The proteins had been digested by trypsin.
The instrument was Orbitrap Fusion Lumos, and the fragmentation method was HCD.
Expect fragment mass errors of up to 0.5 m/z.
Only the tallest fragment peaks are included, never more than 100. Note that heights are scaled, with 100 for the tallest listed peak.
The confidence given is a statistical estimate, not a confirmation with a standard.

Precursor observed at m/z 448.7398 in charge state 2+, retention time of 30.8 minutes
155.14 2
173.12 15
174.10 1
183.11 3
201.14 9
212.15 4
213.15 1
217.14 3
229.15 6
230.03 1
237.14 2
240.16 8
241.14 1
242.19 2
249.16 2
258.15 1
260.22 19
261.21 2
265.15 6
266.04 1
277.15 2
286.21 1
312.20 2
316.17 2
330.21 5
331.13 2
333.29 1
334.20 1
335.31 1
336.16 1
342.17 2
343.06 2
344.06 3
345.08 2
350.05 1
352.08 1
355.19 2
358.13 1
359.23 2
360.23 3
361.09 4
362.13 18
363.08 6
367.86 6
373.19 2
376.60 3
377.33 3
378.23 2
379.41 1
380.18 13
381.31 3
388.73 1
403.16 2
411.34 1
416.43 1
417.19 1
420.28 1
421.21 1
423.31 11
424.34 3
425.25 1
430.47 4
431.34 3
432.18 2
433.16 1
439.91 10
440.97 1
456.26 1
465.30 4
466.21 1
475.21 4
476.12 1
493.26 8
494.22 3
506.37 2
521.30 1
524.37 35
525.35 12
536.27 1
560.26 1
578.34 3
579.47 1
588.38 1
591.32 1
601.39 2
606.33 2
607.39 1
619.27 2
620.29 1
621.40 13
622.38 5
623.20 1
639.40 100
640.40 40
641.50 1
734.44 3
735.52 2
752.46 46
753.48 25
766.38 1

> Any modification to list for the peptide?
No, none.

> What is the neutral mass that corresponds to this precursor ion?
It comes to 895.465 Da, via (m/z − 1.00728) × 2.

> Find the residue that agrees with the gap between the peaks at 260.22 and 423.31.
The separation is 163.09, consistent with tyrosine (Y) at residue mass 163.06.

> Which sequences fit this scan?
#1 GSLDTYLK: 0.99

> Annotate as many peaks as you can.
240.16 b3-H2O; 242.19 y2-H2O; 260.22 y2; 423.31 y3; 424.34 y3 13C; 439.91 precursor-H2O²⁺; 524.37 y4; 525.35 y4 13C; 619.27 b6-H2O; 621.40 y5-H2O; 639.40 y5; 640.40 y5 13C; 734.44 y6-H2O; 735.52 y6-H2O 13C; 752.46 y6; 753.48 y6 13C